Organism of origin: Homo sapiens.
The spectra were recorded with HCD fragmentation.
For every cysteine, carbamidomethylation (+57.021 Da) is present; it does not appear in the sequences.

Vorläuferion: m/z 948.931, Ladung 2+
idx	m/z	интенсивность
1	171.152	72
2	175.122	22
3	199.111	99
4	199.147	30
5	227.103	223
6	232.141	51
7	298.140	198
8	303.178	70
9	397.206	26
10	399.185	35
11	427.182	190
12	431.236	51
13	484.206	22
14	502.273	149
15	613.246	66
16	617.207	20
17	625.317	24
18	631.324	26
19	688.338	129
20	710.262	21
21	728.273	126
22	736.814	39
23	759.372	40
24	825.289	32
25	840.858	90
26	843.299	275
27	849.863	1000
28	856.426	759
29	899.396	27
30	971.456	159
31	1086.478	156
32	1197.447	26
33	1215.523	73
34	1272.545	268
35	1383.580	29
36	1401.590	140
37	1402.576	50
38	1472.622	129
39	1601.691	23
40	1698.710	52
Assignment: VVPEAEGEDDPAGEAQAGR
Certainty: near certain
Cleavages seen: 17 of 18; Protein: RCC1 domain-containing protein 1 (RCCD1, A6NED2); Position in protein: 115-133; Observed mass: 1895.847 Da
Assigned peaks: 171.152 a2, 175.122 y1, 199.147 b2, 227.103 PE internal, 232.141 y2, 298.140 PEA internal, 303.178 y3, 397.206 VPEA internal, 427.182 PEAE internal, 431.236 y4, 484.206 PEAEG internal, 502.273 y5, 613.246 PEAEGE internal, 625.317 b6, 631.324 y6, 688.338 y7, 736.814 y15²⁺, 759.372 y8, 840.858 y17-H2O²⁺, 849.863 y17²⁺, 856.426 y9, 899.396 y18²⁺, 971.456 y10, 1086.478 y11, 1215.523 y12, 1272.545 y13, 1383.580 y14-H2O, 1401.590 y14, 1472.622 y15, 1698.710 y17